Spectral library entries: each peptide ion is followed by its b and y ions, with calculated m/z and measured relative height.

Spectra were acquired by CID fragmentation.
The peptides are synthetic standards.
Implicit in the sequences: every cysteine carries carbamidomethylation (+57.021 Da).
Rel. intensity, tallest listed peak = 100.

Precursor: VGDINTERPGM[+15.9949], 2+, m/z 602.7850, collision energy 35
223.075	5	y2
272.124	29	b3
320.127	64	y3
385.208	17	b4
410.685	1	y7(2+)
443.225	2	b8(2+)
467.227	4	y8(2+)
476.229	39	y4
499.251	12	b5
520.262	2	b10(2+)
524.740	7	y9(2+)
553.251	9	y10(2+)
706.319	44	y6
729.341	10	b7
820.362	100	y7
885.442	92	b8
933.446	12	y8
1039.517	4	b10
1048.473	3	y9
1105.494	3	y10

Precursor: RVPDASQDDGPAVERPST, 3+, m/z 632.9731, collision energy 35
256.177	3	b2
304.150	18	y3
344.685	2	y6(2+)
377.696	1	b7(2+)
428.730	24	y8(2+)
435.209	2	b8(2+)
457.241	11	y9(2+)
460.251	24	y4
468.257	2	b4
492.723	4	b9(2+)
514.754	2	y10(2+)
521.233	10	b10(2+)
539.294	5	b5
569.760	3	b11(2+)
572.267	4	y11(2+)
589.294	58	y5
605.278	22	b12(2+)
654.813	43	b13(2+)
679.813	2	y13(2+)
688.362	23	y6
719.334	20	b14(2+)
754.384	4	b7
759.400	4	y7
797.384	100	b15(2+)
821.371	6	y16(2+)
856.452	9	y8
869.411	3	b8
889.427	8	b17(2+)
913.474	3	y9
984.438	7	b9
1028.501	2	y10
1041.460	12	b10
1143.528	1	y11
1209.549	1	b12

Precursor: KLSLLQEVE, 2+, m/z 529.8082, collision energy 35
242.186	5	b2
247.129	13	y2
329.218	5	b3
342.226	2	b6(2+)
376.171	9	y3
406.747	15	b7(2+)
442.302	59	b4
456.282	34	b8(2+)
504.230	31	y4
555.386	36	b5
617.314	11	y5
683.445	28	b6
730.398	10	y6
812.488	44	b7
817.430	6	y7
911.556	100	b8
930.514	1	y8

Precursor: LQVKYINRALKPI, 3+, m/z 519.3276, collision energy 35
229.155	23	y2
242.150	20	b2
341.218	5	b3
357.250	2	y3
406.261	2	y7(2+)
462.803	6	y8(2+)
469.313	3	b4
470.334	6	y4
508.306	7	b8(2+)
541.371	1	y5
544.335	21	y9(2+)
600.367	12	b10(2+)
608.382	36	y10(2+)
632.377	2	b5
657.916	100	y11(2+)
664.414	75	b11(2+)
697.472	1	y6
712.940	3	b12(2+)
721.946	31	y12(2+)
811.515	1	y7
859.504	10	b7
924.599	1	y8
1086.642	11	b9
1087.662	8	y9
1199.726	2	b10

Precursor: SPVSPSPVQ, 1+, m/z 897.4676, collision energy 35
284.160	5	b3
343.198	33	y3
371.193	7	b4
430.230	6	y4
468.245	13	b5
527.282	100	y5
555.277	38	b6
614.314	82	y6
652.330	2	b7
713.383	7	y7
751.398	56	b8
810.436	6	y8

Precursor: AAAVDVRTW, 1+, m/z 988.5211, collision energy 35
306.145	2	y2
428.214	2	b5
462.246	3	y3
527.282	1	b6
561.314	100	y4
676.341	2	y5
683.383	9	b7
784.431	5	b8
846.447	2	y7

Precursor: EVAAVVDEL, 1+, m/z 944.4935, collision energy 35
371.193	7	b4
470.261	25	b5
475.240	3	y4
569.329	28	b6
574.308	8	y5
645.345	10	y6
684.356	19	b7
716.383	14	y7
813.399	100	b8
815.451	2	y8

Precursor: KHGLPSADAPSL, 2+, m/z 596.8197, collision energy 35
219.134	4	y2
266.161	7	b2
316.187	51	y3
323.183	1	b3
387.224	15	y4
436.267	44	b4
439.230	5	b9(2+)
487.756	27	b10(2+)
502.251	1	y5
531.272	42	b11(2+)
533.319	2	b5
573.288	4	y6
620.352	2	b6
660.320	1	y7
691.389	7	b7
757.373	56	y8
806.416	29	b8
870.457	2	y9
877.453	100	b9
927.478	11	y10

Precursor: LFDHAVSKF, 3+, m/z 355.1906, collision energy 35
147.594	2	y2(2+)
166.086	4	y1
257.126	2	b4(2+)
261.160	5	b2
276.163	1	y5(2+)
292.645	1	b5(2+)
344.692	4	y6(2+)
381.213	4	y3
402.206	38	y7(2+)
475.740	100	y8(2+)
480.282	5	y4
551.319	2	y5

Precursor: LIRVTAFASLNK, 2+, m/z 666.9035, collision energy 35
261.156	26	y2
327.719	3	b6(2+)
340.192	5	y6(2+)
374.240	16	y3
375.711	3	y7(2+)
383.277	13	b3
426.235	11	y8(2+)
436.771	13	b8(2+)
461.272	26	y4
475.769	5	y9(2+)
480.287	8	b9(2+)
482.345	5	b4
532.309	24	y5
536.829	8	b10(2+)
553.819	18	y10(2+)
583.393	21	b5
593.851	18	b11(2+)
610.362	24	y11(2+)
654.430	34	b6
679.377	16	y6
750.414	26	y7
801.498	53	b7
851.462	16	y8
872.535	68	b8
950.531	16	y9
959.567	58	b9
1072.651	100	b10
1186.694	58	b11